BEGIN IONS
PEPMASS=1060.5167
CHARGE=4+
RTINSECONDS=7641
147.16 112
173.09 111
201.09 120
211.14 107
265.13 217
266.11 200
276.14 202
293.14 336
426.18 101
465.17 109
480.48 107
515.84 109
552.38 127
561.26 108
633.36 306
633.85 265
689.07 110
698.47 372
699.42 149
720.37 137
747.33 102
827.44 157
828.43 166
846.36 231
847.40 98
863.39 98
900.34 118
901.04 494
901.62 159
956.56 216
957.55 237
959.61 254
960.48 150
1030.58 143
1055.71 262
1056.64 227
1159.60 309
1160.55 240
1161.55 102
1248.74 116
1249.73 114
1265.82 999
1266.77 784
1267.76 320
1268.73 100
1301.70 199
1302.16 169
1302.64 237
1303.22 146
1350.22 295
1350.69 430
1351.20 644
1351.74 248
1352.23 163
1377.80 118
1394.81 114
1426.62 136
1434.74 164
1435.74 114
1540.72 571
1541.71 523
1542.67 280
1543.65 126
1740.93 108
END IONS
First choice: YEATLEKC[Carbamidomethyl]C[Carbamidomethyl]AEANPPAC[Carbamidomethyl]YGTVLAEFQPLVEEPKNLVK (confidence 90%)
PTMs: carbamidomethylation on C8, carbamidomethylation on C9 and carbamidomethylation on C17
Theoretical neutral mass: 4238.0374 Da
Bonds covered: 11 of 36
From protein: Albumin (Alb, P07724)
Location: 377-413
Measured neutral mass: 4238.038 Da
Order not shown by the fragments: Y1-E2, A3-T4, L5-A12, N13-P14, P15-L22, A23-Q26, P27-L28, P32-V36
Fragment ions:
mz,ion
147.16,y1
265.13,a2
293.14,b2
465.17,b4
633.36,y11^2
698.47,y6
699.42,y6 isotope
827.44,y7
956.56,y8
1055.71,y9
1248.74,y11-NH3
1249.73,y11-NH3 isotope
1265.82,y11
1266.77,y11 isotope
1301.70,y23^2
1350.22,b24^2 or y24^2
1426.62,b12
1540.72,b13 or y13
1740.93,y15

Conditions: The sample was sourced from Mus musculus. Digestion was done with trypsin. Fragments were measured at unit resolution, so match them within 0.5 m/z.